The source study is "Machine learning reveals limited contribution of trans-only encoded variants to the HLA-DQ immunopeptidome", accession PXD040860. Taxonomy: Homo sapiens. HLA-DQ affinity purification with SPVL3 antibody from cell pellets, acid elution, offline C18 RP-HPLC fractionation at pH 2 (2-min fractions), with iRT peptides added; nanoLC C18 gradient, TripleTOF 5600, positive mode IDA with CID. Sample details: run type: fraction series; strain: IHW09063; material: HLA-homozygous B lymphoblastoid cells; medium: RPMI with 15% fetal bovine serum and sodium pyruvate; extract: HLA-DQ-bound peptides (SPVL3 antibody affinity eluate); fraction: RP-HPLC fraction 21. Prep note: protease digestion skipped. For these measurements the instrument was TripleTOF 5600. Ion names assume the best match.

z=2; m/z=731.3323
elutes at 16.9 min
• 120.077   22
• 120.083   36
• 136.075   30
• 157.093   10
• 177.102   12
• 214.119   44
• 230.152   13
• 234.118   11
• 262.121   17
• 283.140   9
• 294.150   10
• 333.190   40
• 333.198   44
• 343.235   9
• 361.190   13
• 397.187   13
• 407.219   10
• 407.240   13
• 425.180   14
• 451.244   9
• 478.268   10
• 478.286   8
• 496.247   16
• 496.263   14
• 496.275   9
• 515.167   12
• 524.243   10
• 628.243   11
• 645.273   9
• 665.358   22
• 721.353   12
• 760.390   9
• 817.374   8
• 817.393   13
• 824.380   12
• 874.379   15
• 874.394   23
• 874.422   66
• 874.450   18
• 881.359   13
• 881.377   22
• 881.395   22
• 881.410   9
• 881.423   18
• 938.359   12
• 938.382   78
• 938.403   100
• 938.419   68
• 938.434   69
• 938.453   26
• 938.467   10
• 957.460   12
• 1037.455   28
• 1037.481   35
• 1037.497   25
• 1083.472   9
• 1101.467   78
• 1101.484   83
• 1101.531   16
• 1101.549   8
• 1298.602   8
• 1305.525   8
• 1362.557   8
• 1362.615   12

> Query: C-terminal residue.
Lysine, written K.

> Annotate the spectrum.
294.150 → y2
407.240 → y3
478.268 → y4
721.353 → y6
824.380 → y7
881.377 → y8
938.403 → y9
1101.467 → y10
1305.525 → y12
1362.557 → y13
157.093 → b2
214.119 → b3
361.190 → b4
524.243 → b5
230.152 → y2-CH4SO
343.235 → y3-CH4SO
817.393 → y8-CH4SO
874.394 → y9-CH4SO
1037.481 → y10-CH4SO
1083.472 → y10-H2O
1037.455 → b11-H2O
333.190 → a4
496.247 → a5
262.121 → int GGF
425.180 → int GGFY
120.083 → F immonium
136.075 → Y immonium

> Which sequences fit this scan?
VGGFYGGCNEALM[Oxidation]K - 0.99